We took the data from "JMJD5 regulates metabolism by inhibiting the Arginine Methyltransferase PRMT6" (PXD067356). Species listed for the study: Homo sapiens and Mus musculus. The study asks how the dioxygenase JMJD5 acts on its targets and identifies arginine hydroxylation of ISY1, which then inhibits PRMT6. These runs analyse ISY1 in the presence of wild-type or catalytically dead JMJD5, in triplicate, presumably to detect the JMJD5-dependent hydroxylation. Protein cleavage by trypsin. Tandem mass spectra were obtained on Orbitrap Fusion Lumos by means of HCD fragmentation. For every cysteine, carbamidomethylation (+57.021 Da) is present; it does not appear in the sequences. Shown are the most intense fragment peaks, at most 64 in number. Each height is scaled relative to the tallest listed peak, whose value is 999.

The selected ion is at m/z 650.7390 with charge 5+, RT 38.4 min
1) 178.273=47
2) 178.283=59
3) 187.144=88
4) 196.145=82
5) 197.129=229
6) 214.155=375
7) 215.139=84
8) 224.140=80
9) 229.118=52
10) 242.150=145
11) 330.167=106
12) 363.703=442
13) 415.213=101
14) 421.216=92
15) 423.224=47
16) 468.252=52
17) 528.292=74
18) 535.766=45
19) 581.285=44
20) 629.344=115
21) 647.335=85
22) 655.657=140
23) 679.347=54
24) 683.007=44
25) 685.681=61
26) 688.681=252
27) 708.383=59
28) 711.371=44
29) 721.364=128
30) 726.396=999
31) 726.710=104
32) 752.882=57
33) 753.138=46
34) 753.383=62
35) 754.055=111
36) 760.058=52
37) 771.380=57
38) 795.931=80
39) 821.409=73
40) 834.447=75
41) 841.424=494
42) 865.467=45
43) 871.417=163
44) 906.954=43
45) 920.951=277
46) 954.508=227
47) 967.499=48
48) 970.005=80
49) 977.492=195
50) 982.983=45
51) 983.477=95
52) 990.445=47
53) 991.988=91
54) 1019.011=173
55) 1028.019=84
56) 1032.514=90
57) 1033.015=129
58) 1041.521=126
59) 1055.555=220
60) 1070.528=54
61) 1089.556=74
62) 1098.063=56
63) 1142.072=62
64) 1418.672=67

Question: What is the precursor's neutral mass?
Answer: Take the m/z, subtract 1.00728, multiply what remains by 5, and you get 3248.659 Da.

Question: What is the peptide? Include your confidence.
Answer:
1. QLPERNLTSASNPNHPPEVLTLDPTLHMK: firm, 99%

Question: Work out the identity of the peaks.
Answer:
y(6) 726.396
y(7) 841.424
y(6)²⁺ 363.703
a(2) 214.155
int. LT-H2O 197.129
y(8) 954.508
y(9) 1055.555
b(2) 242.150
b(19)-NH3²⁺ 1033.015
b(6)-NH3 721.364
b(19)²⁺ 1041.521
y(5) 629.344
int. TLD 330.167
y(3) 415.213
b(18)-NH3²⁺ 983.477
y(7)²⁺ 421.216
b(18)²⁺ 991.988
b(19)-H2O²⁺ 1032.514
int. LT-CO 187.144
precursor-NH3⁵⁺ 647.335
int. LT 215.139
y(14)²⁺ 795.931
y(17)²⁺ 970.005
b(2)-H2O 224.140
b(7)-NH3 834.447
b(20)-NH3²⁺ 1089.556
y(4) 528.292
b(15)-H2O²⁺ 821.409
b(14)-H2O²⁺+i 753.383
y(6)-H2O 708.383
b(14)-H2O²⁺ 752.882
b(20)²⁺ 1098.063
int. EV 229.118
int. PPEV 423.224
b(18)-H2O²⁺ 982.983

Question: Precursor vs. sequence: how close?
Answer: The calculated m/z is 650.7395, so the error is -0.8 ppm.

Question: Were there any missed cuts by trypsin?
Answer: The number of missed sites is 1: after R5.

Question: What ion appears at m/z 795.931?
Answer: m/z 795.931 is labelled y(14)²⁺, which refers to the last 14 residues (PPEVLTLDPTLHMK), charge 2+.